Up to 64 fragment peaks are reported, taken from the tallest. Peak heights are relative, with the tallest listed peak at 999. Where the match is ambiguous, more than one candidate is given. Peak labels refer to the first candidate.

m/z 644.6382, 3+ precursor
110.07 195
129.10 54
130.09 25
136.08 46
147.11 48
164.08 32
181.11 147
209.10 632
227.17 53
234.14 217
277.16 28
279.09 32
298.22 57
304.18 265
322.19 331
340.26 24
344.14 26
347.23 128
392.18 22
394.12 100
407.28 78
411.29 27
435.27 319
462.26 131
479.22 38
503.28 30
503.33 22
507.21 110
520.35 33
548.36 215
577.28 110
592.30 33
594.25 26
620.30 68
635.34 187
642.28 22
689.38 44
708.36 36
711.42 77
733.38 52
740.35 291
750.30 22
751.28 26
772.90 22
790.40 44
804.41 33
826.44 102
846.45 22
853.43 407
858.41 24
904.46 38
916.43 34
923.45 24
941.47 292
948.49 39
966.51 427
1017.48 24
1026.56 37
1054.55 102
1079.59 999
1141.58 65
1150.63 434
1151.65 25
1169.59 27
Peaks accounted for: 110.07: H immonium; 503.28: y4; 689.38: y5; 708.36: y11++; 858.41: y14++; 904.46: y7; 1169.59: y9
Top candidate: ESGNEFVQHNTWQLSR
Chance of being right: 0.90
Modifications: none
Formula: C83H122N26O28
Calculated mass: 1930.8922 Da
Bond coverage: 6 of 15
Measured neutral mass: 1930.893 Da
Stretches of unproven order: E1-S2, G3-E5, F6-V7, Q8-H9, N10-T11, Q13-R16

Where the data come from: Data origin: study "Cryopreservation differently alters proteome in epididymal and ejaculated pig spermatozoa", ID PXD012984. Sample: Sus scrofa domesticus. Recorded for this sample: material: spermatozoa. Proteins were cut into peptides with trypsin. Mass spectrometer: TripleTOF 5600.